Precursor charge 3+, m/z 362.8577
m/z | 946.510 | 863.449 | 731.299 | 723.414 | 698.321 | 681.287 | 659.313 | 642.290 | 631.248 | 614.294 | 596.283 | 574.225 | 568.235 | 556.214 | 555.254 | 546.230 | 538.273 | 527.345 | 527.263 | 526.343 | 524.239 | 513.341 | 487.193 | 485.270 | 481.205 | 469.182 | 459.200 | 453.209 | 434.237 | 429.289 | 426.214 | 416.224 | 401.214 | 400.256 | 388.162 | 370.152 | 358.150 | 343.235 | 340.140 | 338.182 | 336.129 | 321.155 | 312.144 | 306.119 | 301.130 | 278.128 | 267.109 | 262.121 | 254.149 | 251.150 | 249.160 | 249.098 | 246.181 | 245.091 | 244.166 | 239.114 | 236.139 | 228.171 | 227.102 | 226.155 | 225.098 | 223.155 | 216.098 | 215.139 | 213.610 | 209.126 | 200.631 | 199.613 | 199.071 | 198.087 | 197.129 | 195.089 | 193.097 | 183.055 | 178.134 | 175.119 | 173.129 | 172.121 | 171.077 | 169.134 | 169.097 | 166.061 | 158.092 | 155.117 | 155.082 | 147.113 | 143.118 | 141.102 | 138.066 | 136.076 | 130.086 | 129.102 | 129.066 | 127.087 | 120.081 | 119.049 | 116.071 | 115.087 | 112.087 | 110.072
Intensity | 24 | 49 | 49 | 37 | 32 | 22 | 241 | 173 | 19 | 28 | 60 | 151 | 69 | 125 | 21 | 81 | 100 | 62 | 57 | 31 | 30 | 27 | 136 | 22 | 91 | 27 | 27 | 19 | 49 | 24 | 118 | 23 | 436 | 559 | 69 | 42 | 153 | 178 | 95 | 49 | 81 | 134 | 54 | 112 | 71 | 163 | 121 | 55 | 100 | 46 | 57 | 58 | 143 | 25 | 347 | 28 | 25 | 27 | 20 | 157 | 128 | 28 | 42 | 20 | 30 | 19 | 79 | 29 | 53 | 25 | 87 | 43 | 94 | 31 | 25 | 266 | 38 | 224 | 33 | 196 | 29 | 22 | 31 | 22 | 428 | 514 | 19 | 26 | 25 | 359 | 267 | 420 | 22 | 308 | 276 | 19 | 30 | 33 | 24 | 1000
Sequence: GYHESIGPVK (0.99)
Mods: none | Precursor mass error: +0.7 ppm | Explained intensity: 44% | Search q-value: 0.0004 | Neutral mass: 1085.551 Da | Stretches of unproven order: G1-H3
Annotation:
ion	m/z
y1	147.113
y2	246.181
y3	343.235
y3(2+)	172.121
y4	400.256
y4(2+)	200.631
y5	513.341
b3	358.150
b4	487.193
b5	574.225
y1-H2O	129.102
y1-NH3	130.086
y2-H2O	228.171
b3-H2O	340.140
b4-H2O	469.182
b5-H2O	556.214
a2	193.097
a4	459.200
a5	546.230
internal GPV	254.149
immonium H	110.072
immonium Y	136.076

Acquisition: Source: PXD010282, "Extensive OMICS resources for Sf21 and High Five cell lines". Species in the dataset: Spodoptera frugiperda and Trichoplusia ni. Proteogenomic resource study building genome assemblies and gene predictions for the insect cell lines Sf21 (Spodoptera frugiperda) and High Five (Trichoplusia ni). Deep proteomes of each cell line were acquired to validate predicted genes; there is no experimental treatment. Conditions of this sample: strain: Sf21; material: cells; extract: tryptic peptides, high pH reversed-phase prefractionated; method: MaxQuant Andromeda peak list, HCD FTMS. Digestion of the proteins employed trypsin. These are deconvoluted peaks, so an ion of higher charge, the precursor included, can appear at its 1+ m/z.